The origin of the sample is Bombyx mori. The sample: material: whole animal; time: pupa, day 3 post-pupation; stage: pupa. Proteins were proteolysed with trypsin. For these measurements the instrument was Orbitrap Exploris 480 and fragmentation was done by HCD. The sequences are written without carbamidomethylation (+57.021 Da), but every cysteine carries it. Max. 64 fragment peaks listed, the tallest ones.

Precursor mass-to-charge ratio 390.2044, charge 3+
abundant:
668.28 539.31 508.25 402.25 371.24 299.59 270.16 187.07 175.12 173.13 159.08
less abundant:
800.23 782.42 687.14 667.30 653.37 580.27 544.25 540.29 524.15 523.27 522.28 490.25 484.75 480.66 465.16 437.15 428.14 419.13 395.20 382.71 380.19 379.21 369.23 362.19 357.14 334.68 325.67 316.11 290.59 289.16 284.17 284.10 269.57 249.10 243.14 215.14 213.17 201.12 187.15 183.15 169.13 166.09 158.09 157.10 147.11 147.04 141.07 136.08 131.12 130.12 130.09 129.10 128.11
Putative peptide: SLDAEIQQHK
Match probability: 0.99
PTMs: none
Chemical formula: C49H81N15O18
Theoretical neutral mass: 1167.5884 Da
Intensity explained: 22%
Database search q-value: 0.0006
Protein: DNA repair protein RAD50 (A0A8R2LWW5)
Organism: Bombyx mori
Peak annotations: y1 (147.11); y2 (284.17); y4 (540.29); y5 (653.37); y6 (782.42); y8++ (484.75); b2 (201.12); y1-H2O (129.10); y1-NH3 (130.09); y3-NH3 (395.20); y4-H2O (522.28); y4-NH3 (523.27); y6-H2O++ (382.71); a2 (173.13)